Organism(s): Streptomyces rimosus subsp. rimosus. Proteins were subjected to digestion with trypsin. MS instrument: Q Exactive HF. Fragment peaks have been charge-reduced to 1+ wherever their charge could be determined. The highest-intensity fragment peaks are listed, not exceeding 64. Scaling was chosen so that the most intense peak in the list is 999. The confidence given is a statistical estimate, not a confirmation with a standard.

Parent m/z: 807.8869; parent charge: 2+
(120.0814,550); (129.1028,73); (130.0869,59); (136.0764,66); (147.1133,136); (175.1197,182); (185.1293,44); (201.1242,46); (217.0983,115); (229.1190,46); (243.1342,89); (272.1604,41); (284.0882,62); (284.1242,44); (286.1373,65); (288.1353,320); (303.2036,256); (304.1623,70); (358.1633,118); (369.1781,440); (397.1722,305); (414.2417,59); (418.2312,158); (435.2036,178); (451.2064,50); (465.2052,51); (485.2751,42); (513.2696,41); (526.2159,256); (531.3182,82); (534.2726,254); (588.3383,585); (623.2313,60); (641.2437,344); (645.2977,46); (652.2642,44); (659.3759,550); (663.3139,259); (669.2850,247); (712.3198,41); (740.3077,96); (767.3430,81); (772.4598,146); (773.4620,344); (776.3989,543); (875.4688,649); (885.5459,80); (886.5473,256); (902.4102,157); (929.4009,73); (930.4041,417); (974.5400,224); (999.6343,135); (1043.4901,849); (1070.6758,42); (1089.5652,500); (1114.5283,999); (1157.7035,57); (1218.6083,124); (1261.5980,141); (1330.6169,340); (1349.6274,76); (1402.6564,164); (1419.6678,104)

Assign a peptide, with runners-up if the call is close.
(-17.03)-QGDLEDVVLEVMER [firm]

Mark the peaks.
175.1197 [y(1)] | 284.0882 [b(3)] | 304.1623 [y(2)] | 358.1633 [int(DLE)] | 369.1781 [a(4)] | 397.1722 [b(4)] | 435.2036 [y(3)] | 526.2159 [b(5)] | 534.2726 [y(4)] | 623.2313 [b(6)-18] | 641.2437 [b(6)] | 663.3139 [y(5)] | 712.3198 [a(7)] | 740.3077 [b(7)] | 776.3989 [y(6)] | 875.4688 [y(7)] | 974.5400 [y(8)] | 1089.5652 [y(9)] | 1218.6083 [y(10)]

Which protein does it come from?
Zinc ribbon domain protein (SRIMR7_28885, A0ABY3Z781), residues 93 to 106.

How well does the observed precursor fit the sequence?
Expected m/z 807.8876; deviation -0.9 ppm.